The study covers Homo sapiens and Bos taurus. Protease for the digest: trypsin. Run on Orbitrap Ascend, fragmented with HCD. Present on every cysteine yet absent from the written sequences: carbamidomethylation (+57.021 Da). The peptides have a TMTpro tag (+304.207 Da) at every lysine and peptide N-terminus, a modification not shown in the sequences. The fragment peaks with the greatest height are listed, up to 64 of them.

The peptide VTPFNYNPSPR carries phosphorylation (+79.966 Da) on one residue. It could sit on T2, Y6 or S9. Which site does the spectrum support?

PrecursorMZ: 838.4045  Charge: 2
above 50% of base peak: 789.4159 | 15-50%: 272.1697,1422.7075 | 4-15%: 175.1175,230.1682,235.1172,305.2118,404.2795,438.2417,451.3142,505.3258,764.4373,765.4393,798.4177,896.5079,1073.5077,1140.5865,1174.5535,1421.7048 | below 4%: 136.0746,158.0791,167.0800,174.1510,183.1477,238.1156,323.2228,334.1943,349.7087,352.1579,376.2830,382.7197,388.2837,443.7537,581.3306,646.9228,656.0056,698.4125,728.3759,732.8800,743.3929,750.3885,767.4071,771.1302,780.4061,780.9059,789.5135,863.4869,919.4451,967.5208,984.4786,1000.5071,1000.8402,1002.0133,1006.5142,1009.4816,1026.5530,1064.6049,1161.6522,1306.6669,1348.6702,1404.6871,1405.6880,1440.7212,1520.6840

The peptide is VTPFNYNPS(ph)PR, with the modification on S9. S9, not Y6, is consistent with b6 at 1026.5530 and b7 at 1140.5865. It is S9, and not T2, that fits b2 at 505.3258, b6 at 1026.5530 and b7 at 1140.5865.

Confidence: 0.99
Peak annotations: 136.0746: Imm-Y | 175.1175: y1 | 272.1697: y2 | 305.2118: whole tag | 376.2830: a1 | 404.2795: b1 | 438.2417: y4-H3PO4 | 505.3258: b2 | 789.4159: precursor-H3PO4^2 | 863.4869: b5 | 1026.5530: b6 | 1073.5077: y9-H3PO4 | 1140.5865: b7 | 1174.5535: y10-H3PO4 | 1306.6669: b9-H3PO4